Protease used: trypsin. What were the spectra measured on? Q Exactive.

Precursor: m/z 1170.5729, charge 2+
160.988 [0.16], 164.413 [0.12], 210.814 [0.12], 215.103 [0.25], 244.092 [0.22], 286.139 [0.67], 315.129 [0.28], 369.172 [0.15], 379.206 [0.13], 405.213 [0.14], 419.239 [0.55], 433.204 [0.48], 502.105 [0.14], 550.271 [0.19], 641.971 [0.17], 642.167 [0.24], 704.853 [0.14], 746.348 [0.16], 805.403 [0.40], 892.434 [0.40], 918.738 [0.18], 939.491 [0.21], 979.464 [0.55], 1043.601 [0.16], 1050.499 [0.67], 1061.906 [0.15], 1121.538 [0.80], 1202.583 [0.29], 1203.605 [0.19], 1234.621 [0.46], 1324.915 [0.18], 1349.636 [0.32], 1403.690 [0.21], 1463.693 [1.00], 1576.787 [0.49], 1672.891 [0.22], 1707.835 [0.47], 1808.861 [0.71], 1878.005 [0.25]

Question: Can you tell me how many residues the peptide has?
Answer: Number of residues: 22.

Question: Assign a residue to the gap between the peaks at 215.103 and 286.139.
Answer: A residue mass of 71.037, that of alanine (A), matches the observed gap of 71.036.

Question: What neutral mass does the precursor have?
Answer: Mass (neutral) 2339.131 Da, computed as (m/z − 1.00728) × 2.

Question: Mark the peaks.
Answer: 419.239 = y3, 805.403 = y7, 892.434 = y8, 979.464 = y9, 1050.499 = y10, 1121.538 = y11, 1234.621 = y12, 1349.636 = y13, 1463.693 = y14, 1576.787 = y15, 1707.835 = y16, 1808.861 = y17, 215.103 = b2, 286.139 = b3, 433.204 = b4, 746.348 = b7-H2O, 1202.583 = b11-NH3, 405.213 = a4

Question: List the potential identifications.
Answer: DVAFVTMLNDIAASSPSAMPFR [99%]

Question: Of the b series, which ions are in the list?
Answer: b2, b3 and b4.